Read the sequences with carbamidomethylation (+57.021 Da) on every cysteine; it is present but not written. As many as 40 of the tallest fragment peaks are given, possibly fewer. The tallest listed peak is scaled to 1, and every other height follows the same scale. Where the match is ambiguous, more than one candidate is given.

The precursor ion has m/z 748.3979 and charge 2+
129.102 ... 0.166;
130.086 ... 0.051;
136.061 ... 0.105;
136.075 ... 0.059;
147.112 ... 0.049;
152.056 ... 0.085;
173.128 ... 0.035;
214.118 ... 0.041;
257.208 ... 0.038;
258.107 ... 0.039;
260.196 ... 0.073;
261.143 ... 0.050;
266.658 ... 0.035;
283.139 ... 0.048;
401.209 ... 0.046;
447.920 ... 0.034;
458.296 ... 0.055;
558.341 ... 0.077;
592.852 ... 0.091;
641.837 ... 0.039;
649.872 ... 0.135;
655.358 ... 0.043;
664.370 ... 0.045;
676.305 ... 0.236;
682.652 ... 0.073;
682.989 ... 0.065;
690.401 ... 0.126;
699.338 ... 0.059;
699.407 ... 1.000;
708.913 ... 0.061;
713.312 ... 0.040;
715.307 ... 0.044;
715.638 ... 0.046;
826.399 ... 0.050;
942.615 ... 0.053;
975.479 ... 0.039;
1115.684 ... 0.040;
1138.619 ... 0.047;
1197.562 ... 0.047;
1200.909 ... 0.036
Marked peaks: y1-H2O = 129.102, y1-NH3 = 130.086, y1 = 147.112, b2 = 214.118, y2 = 260.196, b3-H3PO4 = 283.139, y4 = 458.296, y10²⁺ = 558.341, y11-H3PO4²⁺ = 592.852, y11²⁺ = 641.837, y12-H3PO4²⁺ = 649.872, parent-H3PO4²⁺ = 699.407, y10 = 1115.684, b11-H3PO4 = 1138.619
Sequence: VNS[+79.9663]SSTIRLPTLK
Confidence in the match: secure, 98%
Alternatives: none
Formula: C61H111N18O23P | Calculated mass: 1494.7807 Da | Error: +0.4 ppm | Intensity explained: 55% | Backbone bonds with an ion: 5 of 12 | Order not fixed by the main ion series: V1-N2, S4-L9, P10-T11

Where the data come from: Species in the dataset: Saccharomyces cerevisiae and Homo sapiens. Sample details: extract: phosphopeptides (Fe(III)-IMAC enrichment). The instrument in this experiment was Orbitrap Fusion Lumos.